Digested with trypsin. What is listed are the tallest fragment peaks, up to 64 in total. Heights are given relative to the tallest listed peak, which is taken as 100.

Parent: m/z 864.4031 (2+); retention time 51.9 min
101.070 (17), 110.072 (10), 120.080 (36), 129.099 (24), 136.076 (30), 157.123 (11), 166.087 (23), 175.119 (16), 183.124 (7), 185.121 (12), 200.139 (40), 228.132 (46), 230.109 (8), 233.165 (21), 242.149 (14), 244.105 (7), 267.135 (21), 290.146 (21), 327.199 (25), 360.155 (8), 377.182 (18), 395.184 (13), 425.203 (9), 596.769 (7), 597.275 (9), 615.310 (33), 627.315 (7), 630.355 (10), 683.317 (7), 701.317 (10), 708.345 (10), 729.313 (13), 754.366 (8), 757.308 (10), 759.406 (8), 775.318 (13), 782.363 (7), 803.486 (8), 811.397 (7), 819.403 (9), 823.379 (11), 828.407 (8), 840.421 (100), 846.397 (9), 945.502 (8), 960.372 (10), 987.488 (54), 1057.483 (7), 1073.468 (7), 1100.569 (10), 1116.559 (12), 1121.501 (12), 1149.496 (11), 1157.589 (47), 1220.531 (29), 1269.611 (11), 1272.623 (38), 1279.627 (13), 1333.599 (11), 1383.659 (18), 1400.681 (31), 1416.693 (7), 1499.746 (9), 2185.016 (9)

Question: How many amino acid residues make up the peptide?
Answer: 14 amino acid residues.

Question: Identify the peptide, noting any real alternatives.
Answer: {"FLDM[Oxidation]GKDYYALQTF": "99%"}

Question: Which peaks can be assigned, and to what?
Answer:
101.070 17 immonium Q
110.072 10 unassigned
120.080 36 immonium F
129.099 24 unassigned
136.076 30 immonium Y
157.123 11 unassigned
166.087 23 y1
175.119 16 unassigned
183.124 7 unassigned
185.121 12 unassigned
200.139 40 unassigned
228.132 46 unassigned
230.109 8 unassigned
233.165 21 a2
242.149 14 unassigned
244.105 7 unassigned
267.135 21 y2
290.146 21 unassigned
327.199 25 unassigned
360.155 8 unassigned
377.182 18 y3-H2O
395.184 13 unassigned
425.203 9 unassigned
596.769 7 unassigned
597.275 9 unassigned
615.310 33 unassigned
627.315 7 unassigned
630.355 10 unassigned
683.317 7 unassigned
701.317 10 unassigned
708.345 10 b6
729.313 13 unassigned
754.366 8 unassigned
757.308 10 unassigned
759.406 8 unassigned
775.318 13 unassigned
782.363 7 y13-NH3++
803.486 8 unassigned
811.397 7 unassigned
819.403 9 unassigned
823.379 11 b7
828.407 8 unassigned
840.421 100 unassigned
846.397 9 unassigned
945.502 8 unassigned
960.372 10 unassigned
987.488 54 unassigned
1057.483 7 unassigned
1073.468 7 unassigned
1100.569 10 unassigned
1116.559 12 unassigned
1121.501 12 a9
1149.496 11 b9
1157.589 47 unassigned
1220.531 29 b10
1269.611 11 b11-CH4SO
1272.623 38 unassigned
1279.627 13 unassigned
1333.599 11 b11
1383.659 18 unassigned
1400.681 31 unassigned
1416.693 7 unassigned
1499.746 9 unassigned
2185.016 9 unassigned

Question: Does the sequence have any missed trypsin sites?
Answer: The enzyme failed to cut after K6, giving a count of 1.